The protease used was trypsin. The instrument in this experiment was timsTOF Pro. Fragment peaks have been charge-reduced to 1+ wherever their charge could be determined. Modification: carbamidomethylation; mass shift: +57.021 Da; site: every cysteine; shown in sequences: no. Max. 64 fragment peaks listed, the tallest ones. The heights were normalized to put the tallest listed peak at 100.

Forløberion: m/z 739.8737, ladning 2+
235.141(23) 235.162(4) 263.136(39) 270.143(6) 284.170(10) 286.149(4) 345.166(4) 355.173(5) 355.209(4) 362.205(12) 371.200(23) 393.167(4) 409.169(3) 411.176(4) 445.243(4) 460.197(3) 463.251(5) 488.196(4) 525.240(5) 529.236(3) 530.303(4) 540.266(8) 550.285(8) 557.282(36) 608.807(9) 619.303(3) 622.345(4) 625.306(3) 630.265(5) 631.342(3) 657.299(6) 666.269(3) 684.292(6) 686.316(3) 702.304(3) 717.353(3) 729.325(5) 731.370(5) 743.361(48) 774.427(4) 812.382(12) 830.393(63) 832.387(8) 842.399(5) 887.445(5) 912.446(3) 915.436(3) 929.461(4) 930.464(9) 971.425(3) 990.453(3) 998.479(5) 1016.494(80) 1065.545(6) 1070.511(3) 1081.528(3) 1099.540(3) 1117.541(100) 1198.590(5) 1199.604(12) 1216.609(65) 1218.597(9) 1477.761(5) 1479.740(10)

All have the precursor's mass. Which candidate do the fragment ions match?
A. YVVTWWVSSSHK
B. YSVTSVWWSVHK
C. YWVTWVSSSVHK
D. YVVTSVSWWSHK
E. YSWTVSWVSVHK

(D)
Matched b and y ions: 9 for A, 1 for B, 1 for C, 14 for D and 1 for E.

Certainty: 99%
Peak labels:
ion	m/z
y2	284.170
y3	371.200
y4	557.282
y5	743.361
y6	830.393
y7	929.461
y8	1016.494
y9	1117.541
y10	1216.609
y10++	608.807
b2	263.136
b3	362.205
b4	463.251
b5	550.285
y6-H2O	812.382
y8-H2O	998.479
y10-H2O	1198.590
b4-H2O	445.243
b6-H2O	631.342
a2	235.141
internal WSH-H2O	393.167
internal WSH	411.176
internal SWW	460.197